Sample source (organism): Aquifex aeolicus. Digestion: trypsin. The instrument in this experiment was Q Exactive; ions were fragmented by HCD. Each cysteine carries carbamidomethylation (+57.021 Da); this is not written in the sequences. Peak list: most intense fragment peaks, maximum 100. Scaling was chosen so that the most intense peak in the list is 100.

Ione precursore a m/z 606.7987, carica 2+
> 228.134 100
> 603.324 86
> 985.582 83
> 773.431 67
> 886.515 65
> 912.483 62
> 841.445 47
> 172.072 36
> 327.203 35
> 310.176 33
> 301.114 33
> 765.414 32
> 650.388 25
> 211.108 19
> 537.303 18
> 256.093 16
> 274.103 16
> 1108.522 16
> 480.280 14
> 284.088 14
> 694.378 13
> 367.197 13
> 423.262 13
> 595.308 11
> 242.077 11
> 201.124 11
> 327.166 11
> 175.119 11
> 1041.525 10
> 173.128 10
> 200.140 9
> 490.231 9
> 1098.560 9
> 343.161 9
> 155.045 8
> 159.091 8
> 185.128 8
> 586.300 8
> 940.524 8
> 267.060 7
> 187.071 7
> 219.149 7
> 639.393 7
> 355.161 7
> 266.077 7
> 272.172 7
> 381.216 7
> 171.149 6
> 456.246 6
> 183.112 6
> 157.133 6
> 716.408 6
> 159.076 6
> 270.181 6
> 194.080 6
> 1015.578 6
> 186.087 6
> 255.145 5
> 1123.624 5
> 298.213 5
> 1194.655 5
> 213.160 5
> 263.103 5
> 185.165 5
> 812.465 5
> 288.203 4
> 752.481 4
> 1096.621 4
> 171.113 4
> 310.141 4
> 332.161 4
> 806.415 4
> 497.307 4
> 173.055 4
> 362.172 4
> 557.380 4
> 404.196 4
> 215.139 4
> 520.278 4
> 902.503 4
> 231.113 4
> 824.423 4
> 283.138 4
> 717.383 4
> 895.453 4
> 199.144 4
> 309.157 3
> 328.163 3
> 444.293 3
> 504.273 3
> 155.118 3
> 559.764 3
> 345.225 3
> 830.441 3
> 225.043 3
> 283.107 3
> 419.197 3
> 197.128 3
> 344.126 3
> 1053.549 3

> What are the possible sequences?
NGEFDLNLYK (near certain, 99%)

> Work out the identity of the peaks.
| m/z | ion |
|---|---|
| 310.176 | y2 +YK |
| 423.262 | y3 +L |
| 537.303 | y4 +N |
| 650.388 | y5 +L |
| 765.414 | y6 +D |
| 912.483 | y7 +F |
| 1041.525 | y8 +E |
| 172.072 | b2 +NG |
| 301.114 | b3 +E |
| 520.278 | y4-NH3 |
| 895.453 | y7-NH3 |
| 155.045 | b2-NH3 |
| 283.107 | b3-H2O |
| 284.088 | b3-NH3 |
| 343.161 | DLN internal |
| 456.246 | DLNL internal |
| 490.231 | FDLN internal |
Apparently also in the isolation window: VQVIGIPYAPR, charge 2, m/z 606.86; its peaks: y1 175.119, b2 228.134, y2 272.172, b3 327.203, b5 497.307, y5 603.324, y6 716.408, y7 773.431, y8 886.515, y9 985.582